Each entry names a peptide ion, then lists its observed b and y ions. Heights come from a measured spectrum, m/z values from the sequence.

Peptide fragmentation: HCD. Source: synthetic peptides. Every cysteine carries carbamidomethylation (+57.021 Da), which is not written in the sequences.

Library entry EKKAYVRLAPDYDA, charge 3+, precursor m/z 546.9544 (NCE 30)
205.082|45.4% = y2
258.145|5.1% = b2
386.240|4.2% = b3
438.259|4.5% = b7 2+
457.277|3.5% = b4
494.801|1.9% = b8 2+
530.319|25.5% = b9 2+
578.846|3.7% = b10 2+
580.225|2.3% = y5
636.359|100.0% = b11 2+
717.891|51.8% = b12 2+
719.409|4.2% = b6
775.404|44.8% = b13 2+
1059.631|6.8% = b9

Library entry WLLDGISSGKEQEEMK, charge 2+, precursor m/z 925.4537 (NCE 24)
147.113|9.8% = y1
278.153|15.7% = y2
300.171|46.8% = b2
407.196|12.2% = y3
528.282|18.4% = b4
585.303|18.4% = b5
633.306|12.7% = y11 2+
661.816|57.3% = y12 2+
698.387|14.9% = b6
719.330|36.4% = y13 2+
775.872|100.0% = y14 2+
832.414|16.2% = y15 2+
978.456|17.9% = y8
1065.488|33.9% = y9
1152.520|82.9% = y10
1322.626|40.6% = y12

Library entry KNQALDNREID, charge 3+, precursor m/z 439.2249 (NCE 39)
134.045|100.0% = y1
186.106|5.1% = b3 2+
243.145|21.4% = b2
247.129|10.2% = y2
335.680|1.8% = b6 2+
371.204|42.6% = b3
442.241|62.9% = b4
470.752|9.5% = b8 2+
532.273|13.1% = y4
535.273|11.0% = b9 2+
555.325|6.4% = b5
646.315|61.2% = y5
670.352|7.2% = b6
761.342|54.3% = y6
874.427|4.6% = y7

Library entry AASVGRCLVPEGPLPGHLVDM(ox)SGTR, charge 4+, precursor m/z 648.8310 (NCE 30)
143.081|11.6% = b2
175.119|8.3% = y1
230.114|4.7% = b3
329.182|1.9% = b4
351.671|4.5% = b7 2+
408.213|12.5% = b8 2+
420.220|2.3% = y4
457.747|7.8% = b9 2+
516.251|4.6% = y9 2+
560.279|66.8% = y16 3+
567.255|9.7% = y5
593.288|47.2% = y11 2+
599.306|1.8% = b12 2+
649.830|45.3% = y12 2+
682.282|4.9% = y6
698.356|13.2% = y13 2+
702.335|9.6% = b7
726.867|42.8% = y14 2+
736.374|2.8% = y20 3+
755.381|7.3% = y21 3+
781.351|10.5% = y7
788.403|5.6% = y22 3+
791.388|15.7% = y15 2+
815.419|42.5% = b8
817.414|13.8% = y23 3+
839.914|100.0% = y16 2+
889.449|4.2% = y17 2+
894.435|7.9% = y8
914.488|55.7% = b9
1088.515|4.0% = y10
1185.568|14.0% = y11

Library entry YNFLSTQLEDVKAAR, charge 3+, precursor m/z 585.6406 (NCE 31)
175.119|6.7% = y1
223.148|0.6% = y4 2+
246.156|5.1% = y2
272.682|3.6% = y5 2+
278.114|72.6% = b2
317.193|11.3% = y3
394.717|2.6% = y7 2+
425.182|21.3% = b3
445.288|9.1% = y4
451.259|7.5% = y8 2+
515.288|11.8% = y9 2+
538.266|1.3% = b4
544.357|10.3% = y5
565.812|27.0% = y10 2+
609.328|100.0% = y11 2+
625.298|0.6% = b5
659.383|14.1% = y6
665.870|43.3% = y12 2+
739.404|38.1% = y13 2+
788.426|27.1% = y7
796.426|9.0% = y14 2+
901.510|21.9% = y8
1029.569|6.8% = y9
1130.616|4.1% = y10
1217.648|8.8% = y11
1330.733|0.9% = y12

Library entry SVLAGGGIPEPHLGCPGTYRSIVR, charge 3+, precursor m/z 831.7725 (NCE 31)
175.119|26.4% = y1
187.108|63.6% = b2
300.192|39.4% = b3
371.229|4.9% = b4
542.293|13.0% = b7
633.325|10.5% = y11 2+
689.867|6.6% = y12 2+
800.401|8.5% = b17 2+
806.922|44.6% = y14 2+
919.970|100.0% = y16 2+
976.512|8.3% = y17 2+
1033.534|15.2% = y19 2+
1062.044|33.1% = y20 2+
1097.563|20.2% = y21 2+
1154.105|7.9% = y22 2+

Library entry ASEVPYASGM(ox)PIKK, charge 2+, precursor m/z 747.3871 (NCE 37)
147.113|9.2% = y1
159.076|37.6% = b2
275.208|23.4% = y2
288.119|100.0% = b3
387.187|8.8% = b4
388.292|2.9% = y3
484.240|2.0% = b5
485.345|72.3% = y4
505.771|3.3% = y9 2+
554.297|25.0% = y10 2+
603.831|1.9% = y11 2+
632.380|4.5% = y5
689.401|9.4% = y6
776.433|23.2% = y7
847.471|41.1% = y8
1010.534|20.4% = y9
1107.587|63.1% = y10

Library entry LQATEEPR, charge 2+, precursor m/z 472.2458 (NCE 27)
175.119|0.6% = y1
242.150|37.0% = b2
272.172|15.5% = y2
313.187|6.3% = b3
316.156|1.9% = y5 2+
351.674|0.2% = y6 2+
401.214|4.8% = y3
414.235|0.5% = b4
415.704|4.1% = y7 2+
530.257|5.8% = y4
543.277|0.3% = b5
631.305|19.4% = y5
672.320|0.4% = b6
702.342|100.0% = y6
830.400|5.4% = y7

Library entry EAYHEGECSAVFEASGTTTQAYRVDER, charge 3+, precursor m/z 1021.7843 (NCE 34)
175.119|28.0% = y1
201.087|7.9% = b2
304.162|100.0% = y2
501.209|18.2% = b4
518.257|3.8% = y4
630.252|13.6% = b5
687.273|3.8% = b6
777.879|10.2% = y14 2+
816.316|5.8% = b7
915.935|12.6% = y16 2+
965.469|8.7% = y17 2+
1000.987|10.0% = y18 2+
1044.503|14.1% = y19 2+
1124.519|23.4% = y20 2+
1134.416|3.3% = b10
1189.040|8.3% = y21 2+
1217.551|52.2% = y22 2+
1233.484|5.6% = b11
1273.548|15.2% = b23 2+
1282.072|37.6% = y23 2+
1350.601|10.5% = y24 2+
1380.596|9.9% = b25 2+

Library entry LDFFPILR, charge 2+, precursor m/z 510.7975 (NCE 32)
175.119|28.2% = y1
229.118|35.3% = b2
498.340|100.0% = y4
645.408|46.5% = y5
792.477|51.9% = y6
907.504|42.8% = y7

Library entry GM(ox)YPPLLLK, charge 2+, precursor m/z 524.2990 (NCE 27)
147.113|3.8% = y1
205.064|64.9% = b2
260.197|2.7% = y2
340.739|5.7% = y6 2+
368.127|15.1% = b3
373.281|2.8% = y3
422.271|6.9% = y7 2+
495.788|2.5% = y8 2+
583.418|12.0% = y5
675.317|1.4% = b6
680.471|100.0% = y6
788.401|1.4% = b7
843.534|77.5% = y7
901.485|1.4% = b8